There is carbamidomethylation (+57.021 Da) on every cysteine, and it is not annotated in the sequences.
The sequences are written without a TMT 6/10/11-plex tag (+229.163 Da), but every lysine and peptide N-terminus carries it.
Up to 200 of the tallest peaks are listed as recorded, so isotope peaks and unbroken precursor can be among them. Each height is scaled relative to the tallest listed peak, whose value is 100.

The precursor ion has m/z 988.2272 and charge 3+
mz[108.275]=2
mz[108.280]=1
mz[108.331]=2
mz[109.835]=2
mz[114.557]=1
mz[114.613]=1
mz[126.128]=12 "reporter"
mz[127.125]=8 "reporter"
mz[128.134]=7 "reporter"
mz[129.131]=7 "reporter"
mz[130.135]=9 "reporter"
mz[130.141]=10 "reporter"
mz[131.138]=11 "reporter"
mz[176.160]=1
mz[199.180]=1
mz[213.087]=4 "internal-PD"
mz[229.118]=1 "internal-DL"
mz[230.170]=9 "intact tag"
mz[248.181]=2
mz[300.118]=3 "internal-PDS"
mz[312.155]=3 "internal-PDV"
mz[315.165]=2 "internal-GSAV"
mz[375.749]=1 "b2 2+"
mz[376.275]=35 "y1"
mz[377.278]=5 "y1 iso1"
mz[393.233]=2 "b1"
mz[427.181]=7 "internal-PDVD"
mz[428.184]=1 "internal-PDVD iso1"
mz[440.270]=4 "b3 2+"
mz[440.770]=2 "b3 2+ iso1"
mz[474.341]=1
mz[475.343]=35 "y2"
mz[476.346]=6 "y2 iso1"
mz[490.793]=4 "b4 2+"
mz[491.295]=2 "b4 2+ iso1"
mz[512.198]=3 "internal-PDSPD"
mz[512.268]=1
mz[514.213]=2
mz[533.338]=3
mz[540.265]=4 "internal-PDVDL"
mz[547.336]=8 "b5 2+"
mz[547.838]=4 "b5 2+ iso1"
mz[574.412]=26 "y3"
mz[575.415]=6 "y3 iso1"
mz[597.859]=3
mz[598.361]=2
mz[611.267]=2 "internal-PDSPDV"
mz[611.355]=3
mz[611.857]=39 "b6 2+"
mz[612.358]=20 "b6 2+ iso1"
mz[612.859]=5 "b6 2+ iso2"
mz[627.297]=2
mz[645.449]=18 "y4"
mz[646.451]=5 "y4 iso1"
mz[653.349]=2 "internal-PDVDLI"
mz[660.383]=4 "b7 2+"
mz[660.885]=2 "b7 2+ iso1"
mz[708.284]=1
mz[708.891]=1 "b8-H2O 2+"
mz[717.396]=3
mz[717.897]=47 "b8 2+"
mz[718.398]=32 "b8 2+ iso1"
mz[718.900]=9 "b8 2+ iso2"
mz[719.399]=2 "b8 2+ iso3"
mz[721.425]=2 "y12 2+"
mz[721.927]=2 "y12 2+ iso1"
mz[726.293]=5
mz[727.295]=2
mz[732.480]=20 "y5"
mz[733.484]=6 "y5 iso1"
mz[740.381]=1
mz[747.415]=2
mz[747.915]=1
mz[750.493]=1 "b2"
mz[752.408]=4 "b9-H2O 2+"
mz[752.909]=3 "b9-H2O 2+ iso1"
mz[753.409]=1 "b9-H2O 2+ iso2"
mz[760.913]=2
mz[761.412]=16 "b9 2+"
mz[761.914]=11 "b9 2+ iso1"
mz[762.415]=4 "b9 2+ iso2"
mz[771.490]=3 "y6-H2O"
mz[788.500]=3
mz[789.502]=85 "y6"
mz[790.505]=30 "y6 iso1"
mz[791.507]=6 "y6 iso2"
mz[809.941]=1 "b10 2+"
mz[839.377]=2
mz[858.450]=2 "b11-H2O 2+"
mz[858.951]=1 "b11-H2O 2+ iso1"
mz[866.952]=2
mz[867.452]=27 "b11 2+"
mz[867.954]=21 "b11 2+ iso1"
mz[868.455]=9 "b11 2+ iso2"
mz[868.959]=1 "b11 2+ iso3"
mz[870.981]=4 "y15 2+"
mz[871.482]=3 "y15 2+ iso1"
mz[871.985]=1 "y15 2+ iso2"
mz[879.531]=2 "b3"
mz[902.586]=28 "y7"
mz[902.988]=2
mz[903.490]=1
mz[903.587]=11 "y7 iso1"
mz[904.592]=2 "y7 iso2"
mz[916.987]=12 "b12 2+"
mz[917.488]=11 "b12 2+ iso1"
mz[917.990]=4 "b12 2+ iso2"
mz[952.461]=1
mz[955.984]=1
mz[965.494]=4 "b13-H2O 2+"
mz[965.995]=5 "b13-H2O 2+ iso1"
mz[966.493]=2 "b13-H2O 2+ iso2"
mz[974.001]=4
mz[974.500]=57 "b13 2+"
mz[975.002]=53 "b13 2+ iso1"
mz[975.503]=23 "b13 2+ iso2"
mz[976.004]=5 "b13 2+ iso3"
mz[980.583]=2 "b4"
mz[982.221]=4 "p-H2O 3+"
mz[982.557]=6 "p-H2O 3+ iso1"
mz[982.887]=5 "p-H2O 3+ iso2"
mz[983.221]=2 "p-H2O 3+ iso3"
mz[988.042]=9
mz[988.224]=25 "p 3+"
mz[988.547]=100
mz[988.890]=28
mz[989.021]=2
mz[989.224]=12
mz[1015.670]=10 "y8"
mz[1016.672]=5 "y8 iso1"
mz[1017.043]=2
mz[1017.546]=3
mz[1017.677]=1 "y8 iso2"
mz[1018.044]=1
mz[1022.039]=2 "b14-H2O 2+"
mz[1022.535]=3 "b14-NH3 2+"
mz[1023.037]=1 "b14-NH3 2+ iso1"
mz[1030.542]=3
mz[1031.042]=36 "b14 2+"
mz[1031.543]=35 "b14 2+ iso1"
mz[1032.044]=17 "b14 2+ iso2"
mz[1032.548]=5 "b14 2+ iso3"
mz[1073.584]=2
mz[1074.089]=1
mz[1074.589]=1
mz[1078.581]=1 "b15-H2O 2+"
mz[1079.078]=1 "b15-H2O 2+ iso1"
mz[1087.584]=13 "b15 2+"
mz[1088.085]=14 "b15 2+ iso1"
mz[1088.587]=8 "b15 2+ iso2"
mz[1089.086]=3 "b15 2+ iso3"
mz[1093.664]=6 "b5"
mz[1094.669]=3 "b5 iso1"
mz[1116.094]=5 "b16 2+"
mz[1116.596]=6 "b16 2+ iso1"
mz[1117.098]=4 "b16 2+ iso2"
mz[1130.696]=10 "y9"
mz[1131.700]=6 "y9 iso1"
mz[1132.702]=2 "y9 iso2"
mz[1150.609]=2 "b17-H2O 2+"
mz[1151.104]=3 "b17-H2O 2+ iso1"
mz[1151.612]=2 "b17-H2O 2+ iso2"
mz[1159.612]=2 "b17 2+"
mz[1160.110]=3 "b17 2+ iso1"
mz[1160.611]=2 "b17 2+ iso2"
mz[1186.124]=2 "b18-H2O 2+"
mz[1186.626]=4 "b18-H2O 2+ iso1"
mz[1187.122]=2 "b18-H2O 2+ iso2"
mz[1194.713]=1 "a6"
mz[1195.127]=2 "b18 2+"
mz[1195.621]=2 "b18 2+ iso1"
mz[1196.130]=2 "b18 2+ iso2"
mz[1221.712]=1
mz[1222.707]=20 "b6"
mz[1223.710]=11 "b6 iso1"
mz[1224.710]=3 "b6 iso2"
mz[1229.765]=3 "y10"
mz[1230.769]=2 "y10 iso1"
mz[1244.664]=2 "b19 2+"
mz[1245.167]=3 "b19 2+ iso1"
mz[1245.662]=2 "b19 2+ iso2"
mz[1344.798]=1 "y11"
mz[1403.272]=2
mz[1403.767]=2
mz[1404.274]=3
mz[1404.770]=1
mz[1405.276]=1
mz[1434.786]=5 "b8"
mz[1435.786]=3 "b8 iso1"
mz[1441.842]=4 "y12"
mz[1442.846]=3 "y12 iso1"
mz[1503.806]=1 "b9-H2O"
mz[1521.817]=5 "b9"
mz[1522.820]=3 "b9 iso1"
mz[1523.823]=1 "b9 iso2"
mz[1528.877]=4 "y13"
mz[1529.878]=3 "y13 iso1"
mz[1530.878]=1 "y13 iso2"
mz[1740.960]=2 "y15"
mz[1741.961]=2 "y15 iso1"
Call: YKETIEPDSPDVDLIGSAVVK (99%)
Modifications: only the fixed ones
Precursor error: +2.7 ppm
Share of listed intensity explained: 84%

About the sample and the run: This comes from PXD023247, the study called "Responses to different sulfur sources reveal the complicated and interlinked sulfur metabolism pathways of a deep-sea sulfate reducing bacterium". Sample: Oceanidesulfovibrio marinus. The sample: run type: fraction series; strain: CS1; material: cells. Proteins were subjected to digestion with trypsin. Instrument: Q Exactive Plus, HCD.